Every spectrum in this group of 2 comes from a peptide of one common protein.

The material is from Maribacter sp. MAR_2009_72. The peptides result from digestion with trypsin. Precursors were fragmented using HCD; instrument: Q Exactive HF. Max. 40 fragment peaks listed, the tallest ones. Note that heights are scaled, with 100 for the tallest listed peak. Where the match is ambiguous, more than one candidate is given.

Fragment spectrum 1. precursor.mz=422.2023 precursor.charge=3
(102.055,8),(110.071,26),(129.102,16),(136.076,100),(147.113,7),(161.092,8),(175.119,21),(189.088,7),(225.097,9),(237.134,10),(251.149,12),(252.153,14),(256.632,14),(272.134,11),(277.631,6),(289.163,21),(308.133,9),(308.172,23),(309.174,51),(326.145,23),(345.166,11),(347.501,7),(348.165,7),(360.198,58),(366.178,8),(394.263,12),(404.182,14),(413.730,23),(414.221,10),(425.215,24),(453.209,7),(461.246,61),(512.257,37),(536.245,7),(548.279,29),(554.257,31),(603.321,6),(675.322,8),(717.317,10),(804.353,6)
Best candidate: TSHVEYSTANR (99%)
Identified fragments:
175.119 y1
289.163 y2
360.198 y3
461.246 y4
548.279 y5
189.088 b2
326.145 b3
425.215 b4
554.257 b5
277.631 b5++
717.317 b6
804.353 b7
453.209 b8++
272.134 y2-NH3
308.133 b3-H2O
536.245 b5-H2O
161.092 a2
225.097 SH internal
237.134 HV internal
348.165 HVE-H2O internal
366.178 HVE internal
102.055 immonium E
110.071 immonium H
136.076 immonium Y

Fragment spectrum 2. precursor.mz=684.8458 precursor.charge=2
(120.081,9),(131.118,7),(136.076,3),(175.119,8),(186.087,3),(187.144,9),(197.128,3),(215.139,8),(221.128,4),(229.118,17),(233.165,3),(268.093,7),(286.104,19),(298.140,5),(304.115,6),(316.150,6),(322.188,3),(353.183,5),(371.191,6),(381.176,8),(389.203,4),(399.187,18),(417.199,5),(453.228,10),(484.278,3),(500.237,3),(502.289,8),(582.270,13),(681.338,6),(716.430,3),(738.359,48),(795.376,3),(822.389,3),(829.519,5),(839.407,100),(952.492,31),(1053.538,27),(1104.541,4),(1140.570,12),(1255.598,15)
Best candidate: LN[+0.9840]STITGVEMFR (99%)
Identified fragments:
175.119 y1
322.188 y2
453.228 y3
582.270 y4
681.338 y5
738.359 y6
839.407 y7
952.492 y8
1053.538 y9
1140.570 y10
1255.598 y11
229.118 b2
316.150 b3
417.199 b4
822.389 y7-NH3
298.140 b3-H2O
399.187 b4-H2O
389.203 a4
187.144 TI-CO internal
197.128 TI-H2O internal
215.139 TI internal
286.104 N[+0.9840]ST-H2O internal
304.115 N[+0.9840]ST internal
120.081 immonium F

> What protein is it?
Elongation factor Tu (tuf, A0A1H4J9K4, Maribacter dokdonensis).

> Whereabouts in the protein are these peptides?
TSHVEYSTANR (65-75), LNSTITGVEMFR (253-264).

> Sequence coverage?
Sequence coverage is 6% (23 of 395 residues).